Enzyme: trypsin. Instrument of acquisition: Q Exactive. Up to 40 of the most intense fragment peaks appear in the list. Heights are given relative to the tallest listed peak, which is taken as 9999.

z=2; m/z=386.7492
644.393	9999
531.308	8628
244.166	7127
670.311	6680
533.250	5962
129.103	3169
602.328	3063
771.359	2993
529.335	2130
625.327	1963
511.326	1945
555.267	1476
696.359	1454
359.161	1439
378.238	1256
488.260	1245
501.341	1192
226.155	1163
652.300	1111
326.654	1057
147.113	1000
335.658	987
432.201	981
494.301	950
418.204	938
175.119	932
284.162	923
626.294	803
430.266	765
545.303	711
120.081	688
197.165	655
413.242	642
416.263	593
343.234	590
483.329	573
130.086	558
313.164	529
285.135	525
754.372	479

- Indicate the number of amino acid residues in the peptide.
  Peptide length = 7 residues.

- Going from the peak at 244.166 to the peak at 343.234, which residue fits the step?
  Observed 99.068, residue mass 99.068, matched to valine (V).

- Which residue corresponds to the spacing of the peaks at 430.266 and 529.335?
  A gap of 99.069 fits valine (V), residue mass 99.068.

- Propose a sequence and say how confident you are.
  1. KLSTVPK	99%

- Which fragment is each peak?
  {"y6": 644.393, "y5": 531.308, "y2": 244.166, "y1-H2O": 129.103, "b5": 529.335, "b5-H2O": 511.326, "prec-NH3 2+": 378.238, "a5": 501.341, "y2-H2O": 226.155, "y1": 147.113, "b4": 430.266, "b4-NH3": 413.242, "y3": 343.234, "y1-NH3": 130.086}

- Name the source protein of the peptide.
  Phosphatidylinositol 3,4,5-trisphosphate-dependent Rac exchanger 1 protein (PREX1, Q8TCU6), residues 434 to 440.